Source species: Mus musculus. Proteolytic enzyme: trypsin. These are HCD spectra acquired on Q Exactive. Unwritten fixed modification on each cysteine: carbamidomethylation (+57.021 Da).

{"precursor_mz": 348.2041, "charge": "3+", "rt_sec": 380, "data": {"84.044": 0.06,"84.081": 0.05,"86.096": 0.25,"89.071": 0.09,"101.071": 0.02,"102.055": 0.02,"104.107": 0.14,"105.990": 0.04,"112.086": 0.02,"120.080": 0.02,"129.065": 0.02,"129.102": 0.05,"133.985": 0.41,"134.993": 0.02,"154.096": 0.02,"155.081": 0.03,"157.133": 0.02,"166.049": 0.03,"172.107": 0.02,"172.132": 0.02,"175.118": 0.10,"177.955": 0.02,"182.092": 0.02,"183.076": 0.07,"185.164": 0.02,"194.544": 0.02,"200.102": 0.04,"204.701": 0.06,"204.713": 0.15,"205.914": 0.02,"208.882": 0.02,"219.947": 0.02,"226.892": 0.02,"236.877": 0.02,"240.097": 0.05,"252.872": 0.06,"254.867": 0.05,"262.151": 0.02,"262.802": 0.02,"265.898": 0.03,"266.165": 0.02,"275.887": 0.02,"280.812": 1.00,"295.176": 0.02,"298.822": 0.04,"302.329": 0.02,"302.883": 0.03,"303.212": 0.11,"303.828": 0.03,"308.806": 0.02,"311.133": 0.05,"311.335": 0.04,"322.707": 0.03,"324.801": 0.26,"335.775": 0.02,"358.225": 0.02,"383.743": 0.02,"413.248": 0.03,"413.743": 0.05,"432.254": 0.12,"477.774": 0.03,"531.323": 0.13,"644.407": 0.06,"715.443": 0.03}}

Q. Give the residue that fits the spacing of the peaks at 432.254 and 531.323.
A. They sit 99.069 apart, and that matches valine (V) (residue mass 99.068).

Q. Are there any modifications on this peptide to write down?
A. Yes. What should be reported: deamidation on Q7.

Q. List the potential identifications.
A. AQQALVQ[+0.9840]KR (confidence 99%)

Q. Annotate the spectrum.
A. 84.04 Imm-Q-NH3; 84.08 Imm-K-NH3; 86.10 Imm-L/I; 101.07 Imm-Q; 112.09 Imm-R-NH3; 172.11 a2; 175.12 y1; 182.09 b2-H2O; 183.08 b2-NH3; 200.10 b2; 266.17 y4^2; 303.21 y2; 311.13 b3-NH3; 322.71 y5^2; 358.23 y6^2; 413.74 y7-NH3^2; 432.25 y3; 477.77 y8-NH3^2; 531.32 y4; 644.41 y5; 715.44 y6

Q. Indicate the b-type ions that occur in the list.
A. b2.